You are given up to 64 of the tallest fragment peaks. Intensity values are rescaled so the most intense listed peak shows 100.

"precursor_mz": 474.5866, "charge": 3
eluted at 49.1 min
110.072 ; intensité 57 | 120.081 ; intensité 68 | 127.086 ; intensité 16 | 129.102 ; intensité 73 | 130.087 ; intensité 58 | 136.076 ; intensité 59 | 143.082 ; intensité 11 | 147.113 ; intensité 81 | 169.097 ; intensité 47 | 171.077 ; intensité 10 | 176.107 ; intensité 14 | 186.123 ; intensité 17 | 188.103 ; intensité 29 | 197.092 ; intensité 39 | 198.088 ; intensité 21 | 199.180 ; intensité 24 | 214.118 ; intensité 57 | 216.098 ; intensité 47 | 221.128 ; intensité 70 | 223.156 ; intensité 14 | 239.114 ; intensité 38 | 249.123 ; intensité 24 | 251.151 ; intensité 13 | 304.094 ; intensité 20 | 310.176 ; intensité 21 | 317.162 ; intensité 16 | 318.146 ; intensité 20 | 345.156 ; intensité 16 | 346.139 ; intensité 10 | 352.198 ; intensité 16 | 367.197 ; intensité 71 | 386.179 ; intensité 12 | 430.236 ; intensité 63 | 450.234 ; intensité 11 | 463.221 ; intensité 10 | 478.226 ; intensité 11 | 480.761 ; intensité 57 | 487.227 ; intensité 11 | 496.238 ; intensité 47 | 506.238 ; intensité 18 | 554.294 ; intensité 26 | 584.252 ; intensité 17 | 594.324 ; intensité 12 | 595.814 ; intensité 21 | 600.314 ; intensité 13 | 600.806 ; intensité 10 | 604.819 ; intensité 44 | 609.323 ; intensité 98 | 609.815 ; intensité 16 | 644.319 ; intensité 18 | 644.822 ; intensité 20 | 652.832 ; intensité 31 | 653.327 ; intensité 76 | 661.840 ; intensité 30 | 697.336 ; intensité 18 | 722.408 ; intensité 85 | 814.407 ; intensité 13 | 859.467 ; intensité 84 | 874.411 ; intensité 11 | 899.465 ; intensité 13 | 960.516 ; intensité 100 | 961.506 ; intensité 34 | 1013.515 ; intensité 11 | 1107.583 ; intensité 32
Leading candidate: VNTFTHILEGYK
Confidence in the match: 99%
Alternative assignments: none found
Molecular formula: C66H100N16O19
Error: +2.0 ppm
Marked peaks: 147.113 -> y(1)+, 310.176 -> y(2)+, 367.197 -> y(3)+, 496.238 -> y(4)+, 609.323 -> y(5)+, 722.408 -> y(6)+, 859.467 -> y(7)+, 430.236 -> y(7)++, 960.516 -> y(8)+, 480.761 -> y(8)++, 1107.583 -> y(9)+, 554.294 -> y(9)++, 604.819 -> y(10)++, 661.840 -> y(11)++, 214.118 -> b(2)+, 129.102 -> y(1)-H2O+, 130.087 -> y(1)-NH3+, 478.226 -> y(4)-H2O+, 595.814 -> y(10)-H2O++, 652.832 -> y(11)-H2O++, 653.327 -> y(11)-NH3++, 197.092 -> b(2)-NH3+, 186.123 -> a(2)+, 188.103 -> internal NT-CO, 198.088 -> internal NT-H2O, 216.098 -> internal NT, 221.128 -> internal TF-CO, 223.156 -> internal HI-CO, 239.114 -> internal TH, 249.123 -> internal TF, 251.151 -> internal HI, 352.198 -> internal THI, 386.179 -> internal FTH, 463.221 -> internal LEGY, 487.227 -> internal TFTH, 110.072 -> imm. H, 120.081 -> imm. F, 136.076 -> imm. Y

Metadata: Sample species: Maribacter sp. MAR_2009_72. Digestion of the proteins employed trypsin. MS instrument: Q Exactive HF | fragmentation: HCD.